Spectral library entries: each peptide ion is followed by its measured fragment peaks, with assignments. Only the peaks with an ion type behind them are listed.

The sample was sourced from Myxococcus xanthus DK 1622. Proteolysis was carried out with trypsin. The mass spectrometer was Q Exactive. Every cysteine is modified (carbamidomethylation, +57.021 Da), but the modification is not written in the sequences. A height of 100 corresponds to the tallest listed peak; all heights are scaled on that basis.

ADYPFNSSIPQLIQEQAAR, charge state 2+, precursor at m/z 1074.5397
175.119	5	y1
217.134	8	PF-CO internal
245.129	7	PF internal
246.156	3	y2
317.194	3	y3
350.136	3	b3
359.171	12	PFN internal
445.249	3	y4
446.204	7	PFNS internal
447.193	3	b4
533.236	3	PFNSS internal
574.295	3	y5
702.355	12	y6
815.442	6	y7
928.525	4	y8
977.440	2	b9-H2O
978.429	2	b9-NH3
995.446	3	b9
1056.574	3	y9
1136.599	4	y10-NH3
1153.632	100	y10
1266.714	7	y11
1353.747	10	y12
1440.775	9	y13
1554.824	7	y14
Match confidence: 0.99

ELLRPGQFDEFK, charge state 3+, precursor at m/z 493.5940
102.055	11	a1
112.087	16	imm. R-NH3
120.081	100	imm. F
129.102	55	y1-H2O
130.086	24	y1-NH3
147.113	41	y1
155.081	9	PG internal
215.139	34	a2
225.123	7	b2-H2O
245.076	7	DE internal
263.104	8	FD internal
270.192	12	LR internal
283.142	16	PGQ internal
294.181	46	y2
392.145	7	FDE internal
405.213	12	y3-H2O
423.223	11	y3
538.250	16	y4
553.768	12	y9-NH3++
562.281	21	y9++
610.309	6	y10-NH3++
618.822	26	y10++
648.383	14	b6-H2O
685.318	22	y5
776.443	10	b7-H2O
870.398	7	y7
967.448	11	y8
Match confidence: 0.99